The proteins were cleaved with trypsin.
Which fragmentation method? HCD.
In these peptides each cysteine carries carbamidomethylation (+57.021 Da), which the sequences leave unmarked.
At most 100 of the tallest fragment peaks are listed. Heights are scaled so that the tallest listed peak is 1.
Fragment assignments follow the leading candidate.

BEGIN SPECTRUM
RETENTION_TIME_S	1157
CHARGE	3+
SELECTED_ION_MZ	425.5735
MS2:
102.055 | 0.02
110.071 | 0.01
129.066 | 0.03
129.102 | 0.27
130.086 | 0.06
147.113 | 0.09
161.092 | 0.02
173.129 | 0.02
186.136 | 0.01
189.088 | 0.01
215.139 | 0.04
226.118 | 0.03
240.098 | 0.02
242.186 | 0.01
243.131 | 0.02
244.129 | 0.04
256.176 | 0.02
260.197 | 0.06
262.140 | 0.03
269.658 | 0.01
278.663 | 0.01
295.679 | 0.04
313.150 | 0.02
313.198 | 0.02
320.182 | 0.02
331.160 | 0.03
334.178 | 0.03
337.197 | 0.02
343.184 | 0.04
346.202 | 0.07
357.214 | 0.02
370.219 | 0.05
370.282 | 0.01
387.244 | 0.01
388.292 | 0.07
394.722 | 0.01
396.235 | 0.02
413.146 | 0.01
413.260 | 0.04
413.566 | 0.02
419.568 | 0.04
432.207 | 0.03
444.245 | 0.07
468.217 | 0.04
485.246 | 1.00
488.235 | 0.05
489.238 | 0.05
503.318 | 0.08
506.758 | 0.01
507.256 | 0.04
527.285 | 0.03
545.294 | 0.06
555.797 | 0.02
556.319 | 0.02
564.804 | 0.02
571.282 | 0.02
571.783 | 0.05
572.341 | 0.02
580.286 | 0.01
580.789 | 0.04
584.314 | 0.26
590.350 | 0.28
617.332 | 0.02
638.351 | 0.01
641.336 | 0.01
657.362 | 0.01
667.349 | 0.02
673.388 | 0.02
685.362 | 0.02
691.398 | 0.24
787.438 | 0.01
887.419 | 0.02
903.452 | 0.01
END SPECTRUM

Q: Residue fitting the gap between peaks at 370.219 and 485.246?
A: The gap is 115.027, which matches aspartate (D), residue mass 115.027.

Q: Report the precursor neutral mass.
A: 1273.699 Da [(m/z − 1.00728) × 3].

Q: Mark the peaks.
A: y1 = 147.113 | y2 = 260.197 | y3 = 388.292 | y4 = 503.318 | y5 = 590.350 | y5^2 = 295.679 | y6 = 691.398 | y6^2 = 346.202 | b2 = 256.176 | b3 = 313.198 | b4 = 370.219 | b5 = 485.246 | b6 = 584.314 | b7 = 685.362 | b7^2 = 343.184 | b9 = 887.419 | b11^2 = 564.804 | y1-18 = 129.102 | y1-17 = 130.086 | y2-18 = 242.186 | y3-18 = 370.282 | y3-17^2 = 186.136 | y5-18 = 572.341 | y6-18 = 673.388 | y6-18^2 = 337.197 | y8-18^2 = 444.245 | b5-17 = 468.217 | b7-18 = 667.349 | b7-18^2 = 334.178 | b11-18^2 = 555.797 | a6 = 556.319 | precursor-18^3 = 419.568 | int. TS-28 = 161.092 | int. TS = 189.088 | int. DK = 244.129 | int. SDK-18 = 313.150 | int. SDK = 331.160 | int. DKL = 357.214 | int. TSDK = 432.207

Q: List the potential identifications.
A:
1. RVGGDVTSDKLK, probability 0.99

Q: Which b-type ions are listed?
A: b2, b3, b4, b5, b6, b7, b9 and b11.

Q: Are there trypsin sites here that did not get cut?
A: The number of missed sites is 2: after R1 and K10.